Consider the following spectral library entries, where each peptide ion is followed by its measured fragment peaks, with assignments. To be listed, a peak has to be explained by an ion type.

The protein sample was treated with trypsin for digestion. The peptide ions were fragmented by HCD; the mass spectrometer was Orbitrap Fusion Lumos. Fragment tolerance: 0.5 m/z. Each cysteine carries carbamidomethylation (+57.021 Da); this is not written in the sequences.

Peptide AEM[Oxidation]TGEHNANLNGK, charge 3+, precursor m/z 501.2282
147.13  80 [y1]; 173.10  1000 [a2]; 186.16  47 [y2-H2O];
201.18  551 [b2]; 204.14  277 [y2]; 301.16  100 [y3-NH3];
318.27  183 [y3]; 330.15  59 [b3-H2O]; 348.20  70 [b3];
431.26  108 [y4]; 434.45  301 [y8²⁺]; 498.89  54 [y9²⁺];
527.49  481 [y10²⁺]; 545.32  137 [y5]; 546.26  62 [y5 M+1];
578.00  646 [y11²⁺]; 599.37  59 [y6-NH3]; 616.41  160 [y6];
642.57  359 [y12-H2O²⁺]; 651.52  892 [y12²⁺]; 707.06  207 [y13-H2O²⁺];
715.98  176 [y13²⁺]; 730.39  198 [y7]; 731.38  102 [y7 M+1];
867.47  99 [y8]
ID confidence: secure

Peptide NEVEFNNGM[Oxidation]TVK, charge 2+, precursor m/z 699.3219
147.13  86 [y1]; 216.18  479 [a2]; 226.14  237 [b2-H2O];
229.12  133 [y2-NH3]; 244.16  1000 [b2]; 246.19  34 [y2];
315.21  40 [a3]; 325.16  50 [b3-H2O]; 326.15  69 [b3-NH3];
343.18  509 [b3]; 347.23  88 [y3]; 455.26  55 [b4-NH3];
472.33  143 [b4]; 473.28  39 [b4 M+1]; 551.33  156 [y5];
552.41  40 [y5 M+1]; 601.28  64 [b5-H2O]; 619.38  35 [b5];
647.31  40 [y6-H2O]; 665.33  137 [y6]; 666.42  44 [y6 M+1];
715.43  82 [b6-H2O]; 762.36  50 [y7-NH3]; 779.43  279 [y7];
780.43  91 [y7 M+1]; 909.46  54 [y8-NH3]; 926.50  514 [y8];
927.51  239 [y8 M+1]; 1037.47  92 [y9-H2O]; 1038.46  105 [y9-NH3];
1039.53  34 [y9-NH3 M+1]; 1055.49  648 [y9]; 1056.50  405 [y9 M+1];
1154.59  459 [y10]; 1155.58  268 [y10 M+1]
ID confidence: secure

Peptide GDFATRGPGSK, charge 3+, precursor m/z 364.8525
147.10  698 [y1]; 173.14  753 [b2]; 234.16  331 [y2];
235.16  552 [y7³⁺]; 291.25  321 [y3]; 320.17  427 [b3];
387.37  1000 [y8²⁺]; 445.32  236 [y5]; 460.94  639 [y9²⁺];
702.39  302 [y7]
ID confidence: secure

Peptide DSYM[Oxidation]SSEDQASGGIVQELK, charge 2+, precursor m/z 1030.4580
147.11  241 [y1]; 175.12  162 [a2]; 260.15  383 [y2];
348.16  504 [b3-H2O]; 366.17  453 [b3]; 367.14  142 [b3 M+1];
389.25  321 [y3]; 390.27  107 [y3 M+1]; 485.27  108 [a4];
500.24  332 [y4-NH3]; 513.21  458 [b4]; 517.33  919 [y4];
518.31  262 [y4 M+1]; 582.24  146 [b5-H2O]; 600.26  130 [b5];
616.37  786 [y5]; 617.34  222 [y5 M+1]; 687.51  120 [y13²⁺];
729.36  270 [y6]; 786.55  268 [y7]; 816.19  131 [b7];
843.58  641 [y8]; 844.54  352 [y8 M+1]; 930.52  1000 [y9];
931.48  580 [y9 M+1]; 1001.57  794 [y10]; 1002.62  468 [y10 M+1];
1021.45  116 [parent-H2O²⁺]; 1129.66  327 [y11]; 1244.66  604 [y12];
1245.64  318 [y12 M+1]; 1373.67  437 [y13]; 1374.71  376 [y13 M+1];
1460.74  531 [y14]; 1461.73  484 [y14 M+1]; 1547.70  596 [y15];
1548.79  626 [y15 M+1]
ID confidence: secure

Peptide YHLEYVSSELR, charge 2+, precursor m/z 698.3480
158.10  85 [y1-NH3]; 175.00  112 [y1]; 271.20  70 [y2-NH3];
288.17  193 [y2]; 301.21  1000 [b2]; 399.22  70 [y3-H2O];
414.28  393 [b3]; 548.48  73 [y9²⁺]; 591.30  296 [y5];
592.39  118 [y5 M+1]; 616.91  279 [y10²⁺]; 689.39  209 [parent-H2O²⁺];
777.38  129 [a6]; 853.43  291 [y7]; 982.47  750 [y8];
983.35  154 [y8 M+1]; 1095.58  928 [y9]; 1096.57  360 [y9 M+1]
ID confidence: secure